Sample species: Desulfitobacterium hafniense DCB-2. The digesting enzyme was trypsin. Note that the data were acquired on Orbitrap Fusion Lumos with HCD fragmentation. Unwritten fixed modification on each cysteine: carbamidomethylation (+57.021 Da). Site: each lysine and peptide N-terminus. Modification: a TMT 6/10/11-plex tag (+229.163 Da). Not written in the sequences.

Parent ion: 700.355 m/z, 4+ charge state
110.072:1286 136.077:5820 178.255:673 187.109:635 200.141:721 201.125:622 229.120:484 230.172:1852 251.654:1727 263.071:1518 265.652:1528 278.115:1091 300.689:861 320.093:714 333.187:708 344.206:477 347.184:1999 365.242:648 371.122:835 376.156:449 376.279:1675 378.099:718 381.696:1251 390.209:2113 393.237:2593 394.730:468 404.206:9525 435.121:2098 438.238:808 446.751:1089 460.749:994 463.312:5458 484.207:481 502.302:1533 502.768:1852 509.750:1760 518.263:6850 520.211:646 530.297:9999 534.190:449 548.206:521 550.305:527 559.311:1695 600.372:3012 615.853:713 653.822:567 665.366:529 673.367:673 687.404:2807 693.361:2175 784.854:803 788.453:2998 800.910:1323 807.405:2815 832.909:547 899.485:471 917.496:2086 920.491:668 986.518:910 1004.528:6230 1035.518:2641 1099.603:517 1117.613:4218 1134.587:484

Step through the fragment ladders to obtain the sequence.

The precursor at m/z 700.355, charge 4+, has a neutral mass of 2797.391 Da.

From a start of water plus a proton (19.018), the y ions read from the C-terminal end:
y1 376.279: +357.261 = K(+229.16)
y2 463.312: +87.033 = S
y3 600.372: +137.060 = H
y4 687.404: +87.032 = S
y5 788.453: +101.049 = T
y6 917.496: +129.043 = E
y7 1004.528: +87.032 = S
y8 1117.613: +113.085 = L/I
What is left from the last y ion to MH+: 1680.79 = unidentified residues

We read the b series from the N-terminus, starting from a proton (1.007):
b1 393.237: +392.230 = Y with the terminal +229.16
b2 530.297: +137.060 = H
b3 693.361: +163.064 = Y
b4 807.405: +114.044 = N
b5 920.491: +113.086 = L/I
b6 1035.518: +115.027 = D
b7 1134.587: +99.069 = V

Joining the ladders at b 1134.587 and y 1117.613: 547.21 = unidentified residues

What the steps support is YHYNLDV<547.21>LSETSHSK; they leave the rest open. L stands for leucine or isoleucine, which have the same mass.

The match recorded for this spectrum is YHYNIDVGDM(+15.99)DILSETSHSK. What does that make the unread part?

547.21: GDM(+15.99)DI, 547.195 by calculation
The whole peptide comes to 2797.363 Da, against 2797.391 measured.

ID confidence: almost certain, 99%
Assigned peaks:
ion	m/z
y1 +K	376.279
y2 +S	463.312
y3 +H	600.372
y3^2+	300.689
y4 +S	687.404
y4^2+	344.206
y5 +T	788.453
y5^2+	394.730
y6 +E	917.496
y7 +S	1004.528
y7^2+	502.768
y8 +L	1117.613
y8^2+	559.311
y9^2+ +I	615.853
y10^2+ +D	673.367
y13^2+ +GDM(+15.99)	832.909
b1 +Y	393.237
b2 +H	530.297
b2^2+	265.652
b3 +Y	693.361
b3^2+	347.184
b4 +N	807.405
b4^2+	404.206
b5 +I	920.491
b5^2+	460.749
b6 +D	1035.518
b6^2+	518.263
b7 +V	1134.587
b9^2+ +GD	653.822
b11^2+ +M(+15.99)D	784.854
y6-18	899.485
y7-18	986.518
y8-18	1099.603
y8-18^2+	550.305
y13-64^2+	800.910
b6-17^2+	509.750
a1	365.242
a2	502.302
a3	665.366
int. LS	201.125
int. ID	229.120
int. DM(+15.99)	263.071
int. YN	278.115
int. GDM(+15.99)	320.093
int. M(+15.99)DI	376.156
int. DM(+15.99)D	378.099
int. GDM(+15.99)D	435.121
imm H	110.072
imm Y	136.077
tag ion	230.172